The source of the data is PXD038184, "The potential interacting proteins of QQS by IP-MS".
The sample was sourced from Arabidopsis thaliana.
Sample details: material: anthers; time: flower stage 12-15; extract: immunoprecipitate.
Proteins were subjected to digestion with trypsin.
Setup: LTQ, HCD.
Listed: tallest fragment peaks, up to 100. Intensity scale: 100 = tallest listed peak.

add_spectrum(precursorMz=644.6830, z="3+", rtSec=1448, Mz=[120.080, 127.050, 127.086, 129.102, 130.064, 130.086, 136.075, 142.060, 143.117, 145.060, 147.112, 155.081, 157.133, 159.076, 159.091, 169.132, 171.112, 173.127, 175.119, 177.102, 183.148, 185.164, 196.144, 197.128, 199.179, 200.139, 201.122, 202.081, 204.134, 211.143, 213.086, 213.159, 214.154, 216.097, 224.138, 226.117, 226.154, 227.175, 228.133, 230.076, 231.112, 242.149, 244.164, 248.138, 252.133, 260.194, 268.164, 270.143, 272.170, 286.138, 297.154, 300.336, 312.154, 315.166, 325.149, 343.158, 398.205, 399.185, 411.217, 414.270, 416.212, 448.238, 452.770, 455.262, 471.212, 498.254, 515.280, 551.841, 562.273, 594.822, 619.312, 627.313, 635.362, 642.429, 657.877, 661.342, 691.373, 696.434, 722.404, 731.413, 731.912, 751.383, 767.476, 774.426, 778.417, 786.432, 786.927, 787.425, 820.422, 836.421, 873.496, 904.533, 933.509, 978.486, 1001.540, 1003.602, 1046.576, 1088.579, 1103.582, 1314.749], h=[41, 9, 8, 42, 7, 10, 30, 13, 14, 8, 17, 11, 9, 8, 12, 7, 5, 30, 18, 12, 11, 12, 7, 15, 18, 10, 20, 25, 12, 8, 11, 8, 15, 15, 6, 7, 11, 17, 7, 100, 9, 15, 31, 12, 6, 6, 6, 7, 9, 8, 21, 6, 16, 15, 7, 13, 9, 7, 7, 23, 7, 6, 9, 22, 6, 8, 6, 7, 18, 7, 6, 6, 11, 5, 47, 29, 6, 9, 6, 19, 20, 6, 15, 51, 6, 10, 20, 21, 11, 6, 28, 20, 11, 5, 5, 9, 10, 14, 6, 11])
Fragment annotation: 230.076 -> b2, 657.877 -> y12^2, 129.102 -> y1-H2O, 120.080 -> imm(F), 244.164 -> y2, 202.081 -> a2, 455.262 -> y4, 787.425 -> y14-NH3^2 M+1, 731.912 -> y13^2 M+1, 786.927 -> y14-NH3^2, 904.533 -> y8, 731.413 -> y13^2, 147.112 -> y1, 312.154 -> int. PDV, 767.476 -> y7, 315.166 -> a3, 343.158 -> b3, 226.154 -> y2-H2O, 1314.749 -> y12, 130.086 -> y1-NH3, 786.432 -> y14-H2O^2, 696.434 -> y6, 1003.602 -> y9, 452.770 -> y8^2, 145.060 -> a1, 325.149 -> b3-H2O, 551.841 -> y10^2, 228.133 -> y4^2, 836.421 -> b15-NH3^2, 471.212 -> b4, 722.404 -> y13-H2O^2
Proposed peptide: (+57.02)-DGIQFPDVVHALKPNPK
Estimated probability: 50%
Other possibilities: D(+57.02)GIQFPDVVHALKPNPK [20%]
The peaks do not settle the modification site.
Precursor neutral mass: 1931.027 Da